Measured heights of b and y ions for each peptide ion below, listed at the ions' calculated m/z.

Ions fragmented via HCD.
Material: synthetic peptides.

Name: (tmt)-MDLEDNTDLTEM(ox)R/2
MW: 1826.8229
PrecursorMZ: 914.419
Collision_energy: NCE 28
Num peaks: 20
175.119 33 y1
322.154 37 y2
361.211 34 b1
476.238 100 b2
552.245 5 y4
589.322 17 b3
665.329 58 y5
718.364 28 b4
780.356 7 y6
833.391 87 b5
947.434 7 b6
995.446 26 y8
1048.482 10 b7
1110.473 11 y9
1163.509 82 b8
1276.593 13 b9
1352.600 14 y11
1377.641 6 b10
1467.627 9 y12
1506.683 17 b11

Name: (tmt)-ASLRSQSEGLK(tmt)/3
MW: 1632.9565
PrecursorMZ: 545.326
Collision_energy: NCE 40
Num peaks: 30
245.184 2 y2 2+
301.207 25 b1
329.216 24 b4 2+
338.216 2 y4 2+
372.732 8 b5 2+
376.276 100 y1
388.239 45 b2
436.761 8 b6 2+
480.277 5 b7 2+
489.277 3 y7 2+
489.360 24 y2
501.323 35 b3
544.799 32 b8 2+
546.381 92 y3
567.327 3 y8 2+
573.309 24 b9 2+
623.869 4 y9 2+
629.851 14 b10 2+
657.424 12 b4
667.385 15 y10 2+
675.424 28 y4
744.457 12 b5
762.456 32 y5
872.515 3 b6
890.514 4 y6
959.547 4 b7
977.547 15 y7
1088.590 4 b8
1145.611 3 b9
1258.695 2 b10

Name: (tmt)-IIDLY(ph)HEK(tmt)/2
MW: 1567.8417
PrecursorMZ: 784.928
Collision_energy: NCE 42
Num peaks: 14
343.254 80 b1
376.276 60 y1
456.338 25 b2
505.318 35 y2
571.365 100 b3
642.377 36 y3
684.449 31 b4
885.407 11 y4
927.479 15 b5
998.491 13 y5
1064.538 4 b6
1113.518 7 y6
1193.581 5 b7
1226.602 6 y7

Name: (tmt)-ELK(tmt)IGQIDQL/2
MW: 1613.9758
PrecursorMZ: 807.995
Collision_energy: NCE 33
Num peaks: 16
260.160 3 y2
359.213 9 b1
375.187 2 y3
500.334 5 b5 2+
564.363 33 b6 2+
620.905 18 b7 2+
678.419 100 b8 2+
742.448 36 b9 2+
829.555 6 b3
942.639 3 b4
999.660 2 b5
1127.719 4 b6
1143.693 2 y8
1240.803 2 b7
1256.778 3 y9
1355.830 2 b8

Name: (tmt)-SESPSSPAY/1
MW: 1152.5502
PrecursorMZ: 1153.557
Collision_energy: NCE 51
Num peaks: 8
182.081 12 y1
253.118 6 y2
317.202 100 b1
350.171 3 y3
446.245 75 b2
533.277 21 b3
630.330 3 b4
717.362 2 b5

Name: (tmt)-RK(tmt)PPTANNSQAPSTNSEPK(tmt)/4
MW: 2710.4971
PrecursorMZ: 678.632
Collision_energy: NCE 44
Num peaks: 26
237.168 12 y2 2+
372.268 2 b2 2+
376.276 28 y1
386.271 5 b1
408.592 1 b7 3+
446.607 5 b8 3+
473.328 100 y2
475.617 10 b9 3+
518.304 8 b10 3+
519.845 2 b5 2+
541.983 1 b11 3+
555.363 3 b6 2+
602.371 4 y3
612.385 8 b7 2+
669.406 17 b8 2+
689.403 9 y4
712.922 21 b9 2+
743.529 3 b2
776.952 36 b10 2+
803.446 4 y5
812.470 11 b11 2+
904.494 2 y6
991.526 2 y7
1088.578 1 y8
1424.837 2 b9
1623.933 1 b11

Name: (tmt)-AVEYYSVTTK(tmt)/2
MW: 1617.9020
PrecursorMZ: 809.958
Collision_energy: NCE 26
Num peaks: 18
301.207 71 b1
376.276 57 y1
400.276 72 b2
477.323 36 y2
529.318 100 b3
578.371 76 y3
677.440 28 y4
692.382 68 b4
764.472 77 y5
855.445 56 b5
927.535 69 y6
942.477 42 b6
1041.545 35 b7
1090.598 62 y7
1142.593 25 b8
1219.641 63 y8
1243.641 10 b9
1318.709 42 y9

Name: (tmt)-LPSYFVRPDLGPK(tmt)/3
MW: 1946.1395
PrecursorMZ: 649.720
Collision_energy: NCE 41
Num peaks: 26
237.168 3 y2 2+
343.254 100 b1
376.276 23 y1
428.260 2 y6 2+
440.307 3 b2
473.328 42 y2
506.311 2 y7 2+
527.339 17 b3
530.350 50 y3
546.824 9 b7 2+
555.845 2 y8 2+
629.379 5 y9 2+
643.434 61 y4
652.864 34 b9 2+
690.402 36 b4
709.406 3 b10 2+
710.911 9 y10 2+
754.427 10 y11 2+
758.461 9 y5
802.954 90 y12 2+
837.471 33 b5
855.514 49 y6
936.539 9 b6
1011.615 2 y7
1257.752 2 y9
1604.900 2 y12

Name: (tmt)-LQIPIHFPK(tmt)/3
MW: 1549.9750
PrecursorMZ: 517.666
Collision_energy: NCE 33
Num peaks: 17
237.168 3 y2 2+
310.702 2 y3 2+
343.254 2 b1
376.276 11 y1
379.232 11 y4 2+
466.300 51 b6 2+
471.313 10 b2
473.328 100 y2
484.300 3 y6 2+
539.834 9 b7 2+
540.842 2 y7 2+
584.397 27 b3
620.397 22 y3
681.450 3 b4
757.456 5 y4
794.534 39 b5
931.593 1 b6